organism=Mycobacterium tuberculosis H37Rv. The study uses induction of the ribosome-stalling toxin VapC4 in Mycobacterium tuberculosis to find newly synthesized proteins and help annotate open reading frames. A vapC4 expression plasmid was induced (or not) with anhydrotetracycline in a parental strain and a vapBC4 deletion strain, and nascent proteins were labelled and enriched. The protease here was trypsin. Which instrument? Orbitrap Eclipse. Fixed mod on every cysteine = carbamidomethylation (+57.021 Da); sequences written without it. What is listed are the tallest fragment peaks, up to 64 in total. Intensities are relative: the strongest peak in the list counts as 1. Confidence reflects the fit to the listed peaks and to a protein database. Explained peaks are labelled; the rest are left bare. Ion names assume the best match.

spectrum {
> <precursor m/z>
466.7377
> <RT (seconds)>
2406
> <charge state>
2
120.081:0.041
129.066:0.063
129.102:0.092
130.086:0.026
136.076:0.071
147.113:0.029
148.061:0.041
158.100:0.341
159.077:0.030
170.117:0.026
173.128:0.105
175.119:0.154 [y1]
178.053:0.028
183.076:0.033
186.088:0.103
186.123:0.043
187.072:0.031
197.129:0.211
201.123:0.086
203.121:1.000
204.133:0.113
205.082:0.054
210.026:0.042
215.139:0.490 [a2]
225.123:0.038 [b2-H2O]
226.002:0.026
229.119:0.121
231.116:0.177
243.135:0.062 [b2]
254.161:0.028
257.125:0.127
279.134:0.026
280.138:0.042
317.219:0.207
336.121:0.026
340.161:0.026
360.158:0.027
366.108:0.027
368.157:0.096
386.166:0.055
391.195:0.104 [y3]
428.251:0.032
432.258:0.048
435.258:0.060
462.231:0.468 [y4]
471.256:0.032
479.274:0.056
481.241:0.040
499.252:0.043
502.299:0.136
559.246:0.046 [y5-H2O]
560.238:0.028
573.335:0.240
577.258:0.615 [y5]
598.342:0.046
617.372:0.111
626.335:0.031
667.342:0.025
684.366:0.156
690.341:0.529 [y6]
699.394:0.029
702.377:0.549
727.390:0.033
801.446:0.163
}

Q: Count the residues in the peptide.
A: 8 residues.

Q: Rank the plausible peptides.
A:
1. EILDASER | 0.99
Probably co-isolated: MVEAGQLGK, 2+, precursor 466.75. Ions: y1 147.113, y2 204.133, b2 231.116, y3 317.219, b3 360.158, y5 502.299, y6 573.335, y7 702.377, y8 801.446